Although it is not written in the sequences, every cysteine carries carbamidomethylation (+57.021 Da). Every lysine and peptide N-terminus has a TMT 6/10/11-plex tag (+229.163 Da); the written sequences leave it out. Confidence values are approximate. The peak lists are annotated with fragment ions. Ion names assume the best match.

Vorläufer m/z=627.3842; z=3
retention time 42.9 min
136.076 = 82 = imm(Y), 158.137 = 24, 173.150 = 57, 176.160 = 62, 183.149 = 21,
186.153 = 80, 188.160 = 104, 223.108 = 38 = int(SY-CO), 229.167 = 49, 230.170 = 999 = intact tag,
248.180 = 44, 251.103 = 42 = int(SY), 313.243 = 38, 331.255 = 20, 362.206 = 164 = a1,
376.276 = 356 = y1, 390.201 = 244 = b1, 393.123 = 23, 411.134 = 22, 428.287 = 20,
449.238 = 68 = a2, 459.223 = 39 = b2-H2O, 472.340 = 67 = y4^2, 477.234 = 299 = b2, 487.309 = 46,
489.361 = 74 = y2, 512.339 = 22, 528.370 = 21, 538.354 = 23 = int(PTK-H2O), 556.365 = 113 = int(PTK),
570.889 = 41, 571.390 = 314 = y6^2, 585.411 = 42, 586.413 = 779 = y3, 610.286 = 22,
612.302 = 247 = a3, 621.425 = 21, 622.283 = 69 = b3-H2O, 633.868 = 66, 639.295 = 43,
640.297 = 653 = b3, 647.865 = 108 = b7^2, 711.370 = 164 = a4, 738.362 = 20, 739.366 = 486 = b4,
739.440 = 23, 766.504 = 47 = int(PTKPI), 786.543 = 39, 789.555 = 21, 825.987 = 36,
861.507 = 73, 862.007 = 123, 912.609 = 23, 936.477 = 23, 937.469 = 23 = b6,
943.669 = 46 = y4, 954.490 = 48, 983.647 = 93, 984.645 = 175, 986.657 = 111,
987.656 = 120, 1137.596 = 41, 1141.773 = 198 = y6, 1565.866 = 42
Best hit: CSYVPTKPIK (99%)
PTMs: only the fixed ones
Molecular formula: C78[13C]12H149N16[15N]3O21S
Share of listed intensity explained: 75%
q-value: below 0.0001
Neutral mass: 1879.131 Da
Order not shown by the fragments: P5-T6

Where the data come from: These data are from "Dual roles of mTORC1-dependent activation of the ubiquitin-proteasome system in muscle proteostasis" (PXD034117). The sample was obtained from Mus musculus. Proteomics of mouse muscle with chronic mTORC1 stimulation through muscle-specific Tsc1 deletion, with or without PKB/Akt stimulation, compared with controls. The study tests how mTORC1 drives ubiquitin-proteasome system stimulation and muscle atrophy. Recorded for this sample: material: skeletal muscle. Proteins were cut into peptides with trypsin. Tandem mass spectra were obtained on Q Exactive HF.